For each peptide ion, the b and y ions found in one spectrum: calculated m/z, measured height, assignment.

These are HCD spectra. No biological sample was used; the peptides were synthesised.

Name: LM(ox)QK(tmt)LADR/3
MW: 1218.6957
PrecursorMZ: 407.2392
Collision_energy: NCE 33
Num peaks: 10
175.119 28 y1
261.127 8 b2
290.146 5 y2
361.183 15 y3
373.725 4 b4++
389.185 1 b3
416.266 34 y5++
474.267 24 y4
480.295 100 y6++
553.813 30 y7++

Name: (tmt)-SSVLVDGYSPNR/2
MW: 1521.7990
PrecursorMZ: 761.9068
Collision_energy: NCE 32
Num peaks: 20
175.119 13 y1
317.202 13 b1
386.215 8 y3
404.234 12 b2
473.247 4 y4
503.303 21 b3
616.387 23 b4
636.310 1 y5
693.331 100 y6
715.455 15 b5
808.358 11 y7
830.482 64 b6
887.504 11 b7
907.427 10 y8
1020.511 13 y9
1050.567 12 b8
1119.579 10 y10
1137.599 15 b9
1206.611 11 y11
1348.695 6 b11

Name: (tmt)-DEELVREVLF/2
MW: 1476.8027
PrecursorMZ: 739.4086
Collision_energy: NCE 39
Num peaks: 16
166.086 13 y1
279.170 18 y2
345.197 52 b1
474.240 26 b2
486.272 45 b6++
550.793 45 b7++
600.327 39 b8++
603.282 68 b3
656.869 22 b9++
663.382 9 y5
716.366 100 b4
762.451 8 y6
815.435 42 b5
875.535 16 y7
1004.578 14 y8
1133.620 40 y9

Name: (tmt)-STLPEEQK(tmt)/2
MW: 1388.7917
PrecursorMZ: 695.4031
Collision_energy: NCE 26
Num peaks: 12
317.202 13 b1
376.276 17 y1
418.250 13 b2
504.334 22 y2
531.334 81 b3
633.377 10 y3
757.429 16 b5
859.472 100 y5
886.472 22 b6
972.556 15 y6
1014.531 12 b7
1073.604 12 y7

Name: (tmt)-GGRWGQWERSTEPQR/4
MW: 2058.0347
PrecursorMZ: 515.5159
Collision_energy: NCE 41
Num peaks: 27
175.119 78 y1
200.619 8 y3++
250.661 23 b3++
287.192 7 b1
303.178 9 y2
344.213 9 b2
372.211 6 b5++
400.230 100 y3
436.240 24 b6++
437.230 16 y7++
448.237 11 b9+++
477.248 3 b10+++
500.314 3 b3
501.752 6 y8++
510.930 9 b11+++
529.273 32 y4
553.945 27 b12+++
586.295 11 b13+++
593.801 27 b8++
594.791 24 y9++
628.982 13 b14+++
630.321 20 y5
658.821 10 y10++
671.852 3 b9++
687.331 32 y11++
717.353 35 y6
780.371 15 y12++

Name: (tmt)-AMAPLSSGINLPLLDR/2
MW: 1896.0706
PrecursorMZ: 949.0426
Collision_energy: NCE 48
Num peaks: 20
175.119 44 y1
290.146 4 y2
301.207 100 b1
403.230 4 y3
432.248 64 b2
503.285 38 b3
516.314 2 y4
600.338 3 b4
613.367 10 y5
713.422 7 b5
726.451 2 y6
800.454 3 b6
840.494 2 y7
887.486 2 b7
944.507 6 b8
1010.599 1 y9
1097.631 1 y10
1171.634 1 b10
1184.663 1 y11
1394.800 2 y13

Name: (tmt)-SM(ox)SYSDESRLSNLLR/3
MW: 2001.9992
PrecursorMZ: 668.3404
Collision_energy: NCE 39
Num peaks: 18
175.119 100 y1
288.203 10 y2
317.202 14 b1
401.287 4 y3
436.277 6 y7++
464.238 4 b2
479.793 67 y8++
515.330 10 y4
544.315 76 y9++
551.270 8 b3
601.828 8 y10++
602.362 27 y5
645.344 2 y11++
714.333 2 b4
715.446 24 y6
726.876 18 y12++
801.867 8 b12++
916.392 2 b6

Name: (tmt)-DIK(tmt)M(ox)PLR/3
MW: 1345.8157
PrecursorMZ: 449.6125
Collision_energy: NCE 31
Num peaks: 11
175.119 100 y1
288.203 1 y2
345.197 29 b1
385.256 11 y3
408.273 63 b3++
445.278 17 y5++
458.281 6 b2
481.791 53 b4++
501.820 14 y6++
530.317 6 b5++
586.859 36 b6++

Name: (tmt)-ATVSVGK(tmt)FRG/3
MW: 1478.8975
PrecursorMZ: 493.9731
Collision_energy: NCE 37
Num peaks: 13
301.207 27 b1
402.255 60 b2
490.298 16 y7++
501.323 58 b3
551.355 65 b7++
588.355 100 b4
590.356 50 y9++
624.889 26 b8++
744.445 16 b6
793.488 33 y5
892.557 15 y6
979.589 43 y7
1078.657 11 y8

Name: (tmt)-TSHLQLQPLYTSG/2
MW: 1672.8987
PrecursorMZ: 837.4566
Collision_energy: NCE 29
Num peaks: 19
163.071 2 y2
264.119 4 y3
418.250 2 b2
427.182 5 y4
455.271 26 b6++
519.301 100 b7++
555.309 9 b3
567.827 22 b8++
624.369 38 b9++
637.319 32 y6
668.393 13 b4
705.901 13 b10++
756.425 7 b11++
765.378 2 y7
796.451 17 b5
799.941 1 b12++
909.536 24 b6
1037.594 69 b7
1247.731 5 b9

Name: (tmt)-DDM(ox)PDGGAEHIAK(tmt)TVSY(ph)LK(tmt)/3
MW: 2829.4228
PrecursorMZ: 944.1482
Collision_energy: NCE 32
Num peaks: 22
345.197 22 b1
376.276 52 y1
460.224 81 b2
489.360 14 y2
607.260 21 b3
635.764 19 b10++
688.901 15 y7++
724.420 41 y8++
727.825 10 b12++
732.389 6 y3
780.962 22 y9++
849.491 18 y10++
906.454 31 b13++
918.490 21 y5
1006.553 100 y14++
1019.538 22 y6
1064.066 11 y15++
1112.593 29 y16++
1186.110 11 y17++
1228.084 10 b18++
1243.624 13 y18++
1447.833 11 y8

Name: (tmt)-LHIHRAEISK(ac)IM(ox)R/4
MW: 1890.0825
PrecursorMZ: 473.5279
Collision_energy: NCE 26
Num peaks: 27
175.119 24 y1
218.123 11 y3++
240.660 25 b2++
297.202 7 b3++
303.176 6 y4++
322.154 30 y2
343.254 12 b1
346.692 12 y5++
362.884 51 b7+++
400.579 25 b8+++
403.234 11 y6++
429.589 34 b9+++
433.571 18 y10+++
435.238 66 y3
471.266 41 y11+++
480.313 100 b2
486.291 38 b10+++
523.986 8 b11+++
543.822 48 b7++
581.324 14 y9++
600.364 58 b8++
605.344 24 y4
643.880 49 b9++
649.854 79 y10++
692.376 21 y5
706.396 14 y11++
728.933 34 b10++